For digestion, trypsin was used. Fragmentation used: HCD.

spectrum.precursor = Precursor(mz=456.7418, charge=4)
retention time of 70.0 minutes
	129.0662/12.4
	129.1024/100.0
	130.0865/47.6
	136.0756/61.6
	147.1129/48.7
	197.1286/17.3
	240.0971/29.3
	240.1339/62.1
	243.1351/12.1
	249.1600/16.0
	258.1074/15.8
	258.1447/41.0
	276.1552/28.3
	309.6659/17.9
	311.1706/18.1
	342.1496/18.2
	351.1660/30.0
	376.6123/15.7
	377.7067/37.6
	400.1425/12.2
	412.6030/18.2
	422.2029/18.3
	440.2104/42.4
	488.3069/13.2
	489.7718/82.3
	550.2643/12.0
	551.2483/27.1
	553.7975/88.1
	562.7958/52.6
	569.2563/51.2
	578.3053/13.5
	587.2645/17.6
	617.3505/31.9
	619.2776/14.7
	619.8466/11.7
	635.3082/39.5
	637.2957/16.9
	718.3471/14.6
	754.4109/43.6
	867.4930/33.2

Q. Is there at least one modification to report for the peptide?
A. No, there is none to report.

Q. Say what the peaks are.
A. 129.1024 -> y1-H2O, 130.0865 -> y1-NH3, 147.1129 -> y1, 240.0971 -> int. EQ-H2O, 240.1339 -> b2-H2O, 243.1351 -> int. EI, 258.1074 -> int. EQ, 258.1447 -> b2, 276.1552 -> y2, 311.1706 -> b3-H2O, 377.7067 -> y6²⁺, 440.2104 -> b4-H2O, 488.3069 -> y4, 553.7975 -> y9-H2O²⁺, 562.7958 -> y9²⁺, 569.2563 -> b5-H2O, 587.2645 -> b5, 617.3505 -> y5, 754.4109 -> y6, 867.4930 -> y7

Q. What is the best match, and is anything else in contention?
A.
#1 EKAEEIEQLHEVIEK (prob. 99%)

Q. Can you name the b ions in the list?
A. b2 and b5.